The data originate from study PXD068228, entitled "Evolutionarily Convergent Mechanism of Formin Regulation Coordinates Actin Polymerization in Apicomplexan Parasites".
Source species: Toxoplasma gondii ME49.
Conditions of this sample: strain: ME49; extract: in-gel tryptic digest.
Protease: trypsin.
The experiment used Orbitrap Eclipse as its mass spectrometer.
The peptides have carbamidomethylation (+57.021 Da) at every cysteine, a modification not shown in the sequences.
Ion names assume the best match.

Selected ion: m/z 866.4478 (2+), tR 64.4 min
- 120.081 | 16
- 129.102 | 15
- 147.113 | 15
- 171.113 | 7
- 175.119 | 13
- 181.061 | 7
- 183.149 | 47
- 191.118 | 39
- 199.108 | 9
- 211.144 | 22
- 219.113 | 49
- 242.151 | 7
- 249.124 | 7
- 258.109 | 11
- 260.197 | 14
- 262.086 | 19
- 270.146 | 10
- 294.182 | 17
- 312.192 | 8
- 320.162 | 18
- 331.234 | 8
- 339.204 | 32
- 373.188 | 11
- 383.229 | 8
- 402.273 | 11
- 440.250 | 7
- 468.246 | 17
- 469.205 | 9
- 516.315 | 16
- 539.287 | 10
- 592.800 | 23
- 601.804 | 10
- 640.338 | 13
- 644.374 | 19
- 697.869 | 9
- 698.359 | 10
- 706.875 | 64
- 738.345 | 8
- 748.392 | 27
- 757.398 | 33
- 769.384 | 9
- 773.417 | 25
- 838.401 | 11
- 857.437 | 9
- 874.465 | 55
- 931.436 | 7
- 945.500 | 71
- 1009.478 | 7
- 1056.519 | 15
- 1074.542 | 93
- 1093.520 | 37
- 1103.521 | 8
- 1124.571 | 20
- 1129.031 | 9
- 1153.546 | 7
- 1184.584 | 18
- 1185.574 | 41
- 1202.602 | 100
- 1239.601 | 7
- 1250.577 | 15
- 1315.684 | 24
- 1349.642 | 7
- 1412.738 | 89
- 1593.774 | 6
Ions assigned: y1 at 147.113 | y2 at 260.197 | y3 at 331.234 | y4 at 402.273 | y5 at 516.315 | y6 at 644.374 | y7 at 773.417 | y8 at 874.465 | y9 at 945.500 | y10 at 1074.542 | y11 at 1202.602 | y11^2 at 601.804 | y12 at 1315.684 | y13 at 1412.738 | y13^2 at 706.875 | y14^2 at 757.398 | b2 at 219.113 | b3 at 320.162 | y1-18 at 129.102 | y11-18 at 1184.584 | y11-17 at 1185.574 | y11-18^2 at 592.800 | y13-18^2 at 697.869 | y13-17^2 at 698.359 | y14-18^2 at 748.392 | b7-18 at 769.384 | a2 at 191.118 | int. TP-28 at 171.113 | int. PI-28 at 183.149 | int. TP at 199.108 | int. PI at 211.144 | int. IQ at 242.151 | int. FT at 249.124 | int. QE at 258.109 | int. TPI-18 at 294.182 | int. TPI at 312.192 | int. PIQ at 339.204 | int. TPIQ at 440.250 | int. PIQE at 468.246 | int. PIQEA at 539.287 | F immonium at 120.081
Match: AFTPIQEATEQNAALK - 0.99
Elemental formula: C76H122N20O26 | Theoretical neutral mass: 1730.8839 Da | Mass error: -1.7 ppm | Bonds covered: 14 of 15 | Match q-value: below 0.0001 | Protein: Mitochondrial inner membrane translocase TIM44, putative (TGME49_227830, S8EXW3) | Species: Toxoplasma gondii | Measured neutral mass: 1730.881 Da